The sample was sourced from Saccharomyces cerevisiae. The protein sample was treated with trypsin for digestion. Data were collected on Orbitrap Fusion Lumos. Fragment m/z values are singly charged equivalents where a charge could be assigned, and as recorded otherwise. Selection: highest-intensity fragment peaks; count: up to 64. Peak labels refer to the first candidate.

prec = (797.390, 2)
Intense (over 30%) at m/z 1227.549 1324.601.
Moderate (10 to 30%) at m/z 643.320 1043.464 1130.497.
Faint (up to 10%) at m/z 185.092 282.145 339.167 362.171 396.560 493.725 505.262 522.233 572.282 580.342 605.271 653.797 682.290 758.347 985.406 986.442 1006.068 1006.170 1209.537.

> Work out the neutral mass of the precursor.
Taking the proton mass 1.00728 off the m/z and then multiplying by 2 gives 1592.765 Da.

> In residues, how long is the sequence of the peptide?
A total of 15 residues.

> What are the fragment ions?
572.282 [y4], 643.320 [y5], 758.347 [y6], 986.442 [y8], 493.725 [y8^2+], 1043.464 [y9], 522.233 [y9^2+], 1130.497 [y10], 1227.549 [y11], 1324.601 [y12], 1209.537 [y11-H2O], 605.271 [y11-H2O^2+], 653.797 [y12-H2O^2+], 185.092 [int(PS)], 282.145 [int(PPS)], 339.167 [int(PPSG)]

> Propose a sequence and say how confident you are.
IGVPPSGPMDAYSFR
Confidence: confident
Could also be: n/a

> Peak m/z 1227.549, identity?
Peak m/z 1227.549 -> y11: the last 11 residues (PSGPMDAYSFR), charge 1+.

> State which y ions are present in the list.
y4, y5, y6, y8, y9, y10, y11 and y12.